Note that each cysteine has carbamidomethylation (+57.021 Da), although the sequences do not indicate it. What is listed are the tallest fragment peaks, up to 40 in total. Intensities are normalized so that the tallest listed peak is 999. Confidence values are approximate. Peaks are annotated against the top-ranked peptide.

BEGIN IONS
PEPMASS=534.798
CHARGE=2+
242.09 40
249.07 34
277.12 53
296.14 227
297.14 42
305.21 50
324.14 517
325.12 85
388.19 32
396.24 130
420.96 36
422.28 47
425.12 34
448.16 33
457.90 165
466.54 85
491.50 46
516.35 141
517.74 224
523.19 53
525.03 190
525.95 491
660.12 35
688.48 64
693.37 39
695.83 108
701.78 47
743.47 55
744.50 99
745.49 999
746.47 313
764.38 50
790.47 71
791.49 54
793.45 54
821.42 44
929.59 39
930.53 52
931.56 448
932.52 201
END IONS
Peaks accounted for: 305.21 -> y3 | 688.48 -> y7 | 745.49 -> y8 | 931.56 -> y9 | 466.54 -> y9^2 | 324.14 -> b2 | 764.38 -> b7 | 821.42 -> b8 | 296.14 -> a2 | 793.45 -> a8 | 525.95 -> prec-H2O^2 | 746.47 -> y8 13C | 932.52 -> y9 13C
Peptide call: HWGGNVLGPK[Label:2H(4)] (secure, 99%)
Chemical formula: C49H69[2H]4N15O12
Monoisotopic mass: 1067.5814 Da
Matched intensity: 64%
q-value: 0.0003
Taxon: Homo sapiens
Measured neutral mass: 1067.581 Da

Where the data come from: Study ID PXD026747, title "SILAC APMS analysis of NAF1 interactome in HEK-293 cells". Taxon: Homo sapiens. Peptides were generated by digestion with trypsin. MS used: LTQ Orbitrap Elite. Fragment tolerance: 0.5 m/z.